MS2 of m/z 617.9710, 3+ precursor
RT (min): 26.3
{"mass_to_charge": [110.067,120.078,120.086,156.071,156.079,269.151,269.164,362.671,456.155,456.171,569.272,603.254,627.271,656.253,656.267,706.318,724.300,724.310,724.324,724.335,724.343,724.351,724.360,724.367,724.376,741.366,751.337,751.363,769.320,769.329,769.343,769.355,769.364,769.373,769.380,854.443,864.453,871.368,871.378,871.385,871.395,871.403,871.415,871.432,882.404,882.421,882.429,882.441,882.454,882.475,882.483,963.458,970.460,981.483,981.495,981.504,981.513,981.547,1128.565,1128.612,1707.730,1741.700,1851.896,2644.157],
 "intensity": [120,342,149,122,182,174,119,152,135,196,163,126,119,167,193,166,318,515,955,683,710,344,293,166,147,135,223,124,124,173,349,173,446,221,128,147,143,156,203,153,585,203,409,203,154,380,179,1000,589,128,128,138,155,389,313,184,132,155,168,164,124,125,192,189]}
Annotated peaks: y1 156.079; y2 269.164; y5 627.271; y6 724.324; y6²⁺ 362.671; y7 871.395; y8 970.460; b7 656.267; b8 769.343; b9 882.429; b10 981.504; b11 1128.565; y6-H2O 706.318; y14-NH3²⁺ 741.366; b8-H2O 751.337; a9 854.443; prec 1851.896; int. PNED 456.171; immonium F 120.078
Possible identities:
- TDHGSTGILVFPNEDLH | 0.99
Chemical formula: C81H122N22O28
Monoisotopic mass: 1850.8799 Da
Error: +6.1 ppm
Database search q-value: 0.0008
Protein match: Legumain (LGMN, Q99538)
Protein's organism: Homo sapiens
Order taken from the database: T1-G7, N13-D15

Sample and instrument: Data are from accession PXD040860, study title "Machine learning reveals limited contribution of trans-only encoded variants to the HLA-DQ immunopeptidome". The sample analysed here came from Homo sapiens. Sample details: run type: fraction series; strain: IHW09075; material: HLA-homozygous B lymphoblastoid cells; medium: RPMI with 15% fetal bovine serum and sodium pyruvate; extract: HLA-DQ-bound peptides (SPVL3 antibody affinity eluate); fraction: RP-HPLC fraction 22. Enzyme field: none; sample not digested. Instrument | TripleTOF 5600.